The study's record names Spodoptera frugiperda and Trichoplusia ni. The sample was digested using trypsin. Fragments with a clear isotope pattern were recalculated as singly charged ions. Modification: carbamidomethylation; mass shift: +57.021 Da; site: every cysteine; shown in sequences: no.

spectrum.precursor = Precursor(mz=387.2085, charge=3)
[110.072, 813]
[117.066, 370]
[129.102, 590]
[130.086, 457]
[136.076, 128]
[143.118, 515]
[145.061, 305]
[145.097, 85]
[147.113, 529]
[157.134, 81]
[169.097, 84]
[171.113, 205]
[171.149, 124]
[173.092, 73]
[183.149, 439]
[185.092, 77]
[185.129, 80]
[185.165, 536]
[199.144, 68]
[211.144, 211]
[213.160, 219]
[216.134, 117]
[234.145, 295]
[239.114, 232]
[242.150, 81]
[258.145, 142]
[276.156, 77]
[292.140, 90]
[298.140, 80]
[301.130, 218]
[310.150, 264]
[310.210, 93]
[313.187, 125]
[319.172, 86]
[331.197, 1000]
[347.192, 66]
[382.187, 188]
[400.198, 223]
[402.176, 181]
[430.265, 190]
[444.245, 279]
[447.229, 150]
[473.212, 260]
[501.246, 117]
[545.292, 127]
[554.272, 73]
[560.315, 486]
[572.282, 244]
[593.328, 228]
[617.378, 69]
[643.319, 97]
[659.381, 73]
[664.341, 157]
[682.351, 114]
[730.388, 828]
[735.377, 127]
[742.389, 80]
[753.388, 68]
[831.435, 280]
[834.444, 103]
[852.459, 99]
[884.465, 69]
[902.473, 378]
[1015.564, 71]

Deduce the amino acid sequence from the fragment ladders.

Precursor m/z = 387.2085, charge = 3+, neutral mass = 1158.604 Da.

For the y series, read from the C-terminus and start from water plus a proton (19.018):
y1 147.113: +128.095 = K
y2 234.145: +87.032 = S
y3 331.197: +97.052 = P
y4 430.265: +99.068 = V
y5 593.328: +163.063 = Y
y6 730.388: +137.060 = H
y7 831.435: +101.047 = T
y8 902.473: +71.038 = A
y9 1015.564: +113.091 = L/I
Intact peptide (MH+) less the final y ion: 144.05 = a mass that would fit G + S

b series | from N-terminus | start H+ (1.007):
b2 145.061: +144.054 = a mass that would fit G + S
b3 258.145: +113.084 = L/I

These singly charged ions give only part of the sequence: <gap 144.054>LATHYVPSK. I and L are not distinguished.

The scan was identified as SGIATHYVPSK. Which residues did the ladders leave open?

144.054 = SG (calculated 144.053)
Peptide mass: 1158.603 Da (calculated).

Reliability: very strong, 99%
Peak labels:
331.197: y3
730.388: y6
110.072: imm H
129.102: y1-18
147.113: y1
143.118: int(GI-28)
130.086: y1-17
902.473: y8
117.066: a2
145.061: b2
234.145: y2
831.435: y7
310.150: int(ATH)
473.212: int(ATHY)
239.114: int(TH)
593.328: y5
400.198: int(HYV)
301.130: int(HY)
171.113: int(GI)
430.265: y4
402.176: int(THY)
258.145: b3
136.076: imm Y
313.187: y3-18
216.134: y2-18
501.246: int(THYV)
292.140: int(ATH-18)
145.097: int(AT-28)
157.134: int(IA-28)
242.150: int(GIA)
185.129: int(IA)
185.092: int(PS)
173.092: int(AT)
1015.564: y9
884.465: y8-18